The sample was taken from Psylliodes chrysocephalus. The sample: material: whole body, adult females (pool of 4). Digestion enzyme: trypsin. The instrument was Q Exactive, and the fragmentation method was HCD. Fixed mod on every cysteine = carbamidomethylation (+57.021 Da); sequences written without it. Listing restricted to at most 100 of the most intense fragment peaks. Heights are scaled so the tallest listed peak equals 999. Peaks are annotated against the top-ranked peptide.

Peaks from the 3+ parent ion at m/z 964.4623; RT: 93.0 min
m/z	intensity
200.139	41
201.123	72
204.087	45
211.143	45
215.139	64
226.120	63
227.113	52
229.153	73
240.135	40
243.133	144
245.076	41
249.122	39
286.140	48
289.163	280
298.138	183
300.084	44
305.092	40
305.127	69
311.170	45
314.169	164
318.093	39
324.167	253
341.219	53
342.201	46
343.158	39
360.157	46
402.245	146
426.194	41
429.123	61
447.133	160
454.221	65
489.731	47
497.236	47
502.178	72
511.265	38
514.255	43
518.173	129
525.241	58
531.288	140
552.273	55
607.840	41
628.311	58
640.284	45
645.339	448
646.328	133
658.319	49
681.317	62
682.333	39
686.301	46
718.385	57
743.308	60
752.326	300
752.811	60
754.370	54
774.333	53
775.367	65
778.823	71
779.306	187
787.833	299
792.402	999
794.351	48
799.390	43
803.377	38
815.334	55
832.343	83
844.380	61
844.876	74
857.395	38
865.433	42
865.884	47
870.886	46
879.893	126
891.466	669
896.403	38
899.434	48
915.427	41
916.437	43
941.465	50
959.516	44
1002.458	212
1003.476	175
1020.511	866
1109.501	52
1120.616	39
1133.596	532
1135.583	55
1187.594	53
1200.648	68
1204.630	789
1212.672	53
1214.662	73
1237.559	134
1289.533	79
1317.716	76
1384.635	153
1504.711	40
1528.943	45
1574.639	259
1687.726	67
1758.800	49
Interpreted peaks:
| m/z | ion |
|---|---|
| 215.139 | LE-CO internal |
| 226.120 | b2-H2O |
| 243.133 | LE internal |
| 286.140 | DLG internal |
| 289.163 | y2 |
| 314.169 | y5-H2O²⁺ |
| 341.219 | LGLG internal |
| 342.201 | LEV internal |
| 343.158 | NDL internal |
| 402.245 | y3 |
| 514.255 | y4-NH3 |
| 531.288 | y4 |
| 628.311 | y5-NH3 |
| 645.339 | y5 |
| 686.301 | b13-NH3²⁺ |
| 743.308 | b14-H2O²⁺ |
| 752.326 | b14²⁺ |
| 775.367 | y6-NH3 |
| 778.823 | b15-H2O²⁺ |
| 787.833 | b15²⁺ |
| 792.402 | y6 |
| 815.334 | b7-NH3 |
| 832.343 | b7 |
| 844.380 | b16²⁺ |
| 844.876 | b16²⁺ iso1 |
| 870.886 | b17-H2O²⁺ |
| 879.893 | b17²⁺ |
| 891.466 | y7 |
| 1002.458 | b9 |
| 1003.476 | y8-NH3 |
| 1020.511 | y8 |
| 1133.596 | y9 |
| 1135.583 | y21-H2O²⁺ |
| 1187.594 | y10-NH3 |
| 1204.630 | y10 |
| 1289.533 | b12 |
| 1317.716 | y11 |
| 1574.639 | b15 |
| 1687.726 | b16 |
| 1758.800 | b17 |
What it could be:
1) DKMDNDLGLGDDVDAIALEVFNELNR (99%)
Elemental formula: C122H195N33O46S
Theoretical neutral mass: 2890.3655 Da
Precursor mass error: -0.1 ppm
Backbone bonds with an ion: 14 of 25
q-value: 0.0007
Protein: Striatin N-terminal domain-containing protein (PSYICH_LOCUS1503, A0A9P0CFX0)
Organism: Psylliodes chrysocephalus
Order not fixed by the main ion series: D1-L7, G8-L9, G10-D12, V13-D14, N25-R26